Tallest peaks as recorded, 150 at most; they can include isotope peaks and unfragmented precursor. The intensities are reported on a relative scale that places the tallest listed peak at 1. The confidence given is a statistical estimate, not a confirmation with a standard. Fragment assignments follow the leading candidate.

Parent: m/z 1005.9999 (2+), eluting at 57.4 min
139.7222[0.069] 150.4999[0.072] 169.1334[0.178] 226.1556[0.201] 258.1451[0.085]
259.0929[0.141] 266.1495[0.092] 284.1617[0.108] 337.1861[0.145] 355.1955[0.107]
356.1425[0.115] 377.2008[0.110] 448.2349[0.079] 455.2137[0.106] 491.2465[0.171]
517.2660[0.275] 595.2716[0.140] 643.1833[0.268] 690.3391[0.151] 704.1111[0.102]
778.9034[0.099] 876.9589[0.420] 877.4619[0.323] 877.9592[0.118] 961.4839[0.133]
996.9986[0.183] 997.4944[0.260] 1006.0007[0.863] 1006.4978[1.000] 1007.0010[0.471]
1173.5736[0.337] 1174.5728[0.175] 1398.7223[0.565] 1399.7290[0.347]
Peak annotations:
  377.2008 y3 +TEK
  491.2465 y4 +N
  690.3391 y6 +AQ
  961.4839 y9 +ATV
  1173.5736 y11 +PD
  1398.7223 y13 +PK
  778.9034 y15++ +SA
  876.9589 y17++ +PV
  259.0929 b2 +EE
  356.1425 b3 +P
  455.2137 b4 +V
  258.1451 y2-H2O
  595.2716 b6-H2O
  996.9986 precursor-H2O++
  997.4944 precursor-NH3++
  1006.0007 precursor++
  226.1556 internal PK
  266.1495 internal PVS-H2O
  284.1617 internal PVS
  355.1955 internal PVSA
  877.4619 y17++ iso1
  877.9592 y17++ iso2
  1006.4978 precursor++ iso1
  1007.0010 precursor++ iso2
  1174.5728 y11 iso1
  1399.7290 y13 iso1
Match: EEPVSAPKPDATVAQNTEK
Estimated probability: 0.99
Other contenders: nothing close
Modified residues: none
Error: -2.6 ppm
Backbone bonds with an ion: 9 of 18
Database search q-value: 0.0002
Residues whose order the peaks leave open: S5-A6, P7-K8, P9-D10, A11-V13, A14-Q15, T17-K19

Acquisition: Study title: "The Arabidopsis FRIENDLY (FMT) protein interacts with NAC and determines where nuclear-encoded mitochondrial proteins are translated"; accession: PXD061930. The material is from Arabidopsis thaliana. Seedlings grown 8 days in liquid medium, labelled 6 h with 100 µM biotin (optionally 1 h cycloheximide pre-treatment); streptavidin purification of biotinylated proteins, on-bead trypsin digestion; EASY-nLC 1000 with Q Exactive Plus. The sample: material: seedlings; time: 8 days growth, 6 h biotin labelling; medium: liquid medium; extract: streptavidin-purified biotinylated proteins, on-bead trypsin digest. The sample was digested using trypsin. Run on Q Exactive Plus.